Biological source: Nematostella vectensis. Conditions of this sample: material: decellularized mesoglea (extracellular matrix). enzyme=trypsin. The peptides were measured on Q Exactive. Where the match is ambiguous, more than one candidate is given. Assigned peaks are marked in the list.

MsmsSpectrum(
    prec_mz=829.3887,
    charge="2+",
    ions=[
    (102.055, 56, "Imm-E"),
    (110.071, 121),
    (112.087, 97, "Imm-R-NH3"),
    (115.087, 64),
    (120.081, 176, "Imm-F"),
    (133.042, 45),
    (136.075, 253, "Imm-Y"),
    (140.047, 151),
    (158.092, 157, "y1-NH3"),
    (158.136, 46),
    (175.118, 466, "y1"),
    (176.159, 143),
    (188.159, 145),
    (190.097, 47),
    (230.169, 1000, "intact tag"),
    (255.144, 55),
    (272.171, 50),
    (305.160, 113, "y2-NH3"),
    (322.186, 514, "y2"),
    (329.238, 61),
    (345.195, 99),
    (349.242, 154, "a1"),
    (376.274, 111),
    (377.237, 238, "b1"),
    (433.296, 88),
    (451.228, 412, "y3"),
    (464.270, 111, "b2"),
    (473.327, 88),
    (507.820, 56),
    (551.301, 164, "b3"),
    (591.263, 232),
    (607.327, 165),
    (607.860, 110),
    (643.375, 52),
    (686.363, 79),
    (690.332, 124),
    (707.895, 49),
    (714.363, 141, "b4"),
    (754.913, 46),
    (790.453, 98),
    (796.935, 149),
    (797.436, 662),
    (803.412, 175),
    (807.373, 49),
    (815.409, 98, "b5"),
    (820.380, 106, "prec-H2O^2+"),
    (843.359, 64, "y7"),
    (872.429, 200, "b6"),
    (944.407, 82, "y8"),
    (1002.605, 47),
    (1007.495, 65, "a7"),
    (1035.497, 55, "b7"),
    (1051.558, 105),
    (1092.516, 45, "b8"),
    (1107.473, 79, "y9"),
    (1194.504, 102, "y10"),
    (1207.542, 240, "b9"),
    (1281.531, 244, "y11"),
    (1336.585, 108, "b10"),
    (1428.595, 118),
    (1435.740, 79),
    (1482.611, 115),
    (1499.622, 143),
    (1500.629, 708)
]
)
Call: (tmt)-FSSYTGYGDEFR
Est. probability: 99%
Next best: none close
Chemical formula: C73[13C]4H105N16[15N]O24; Calculated mass: 1656.7623 Da; Precursor error: +0.3 ppm; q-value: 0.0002; From protein: PARG catalytic Macro domain-containing protein (NEMVEDRAFT_v1g200890, A7RR61); Residues: 257-268; Measured neutral mass: 1656.763 Da; Residues the ladder does not order: none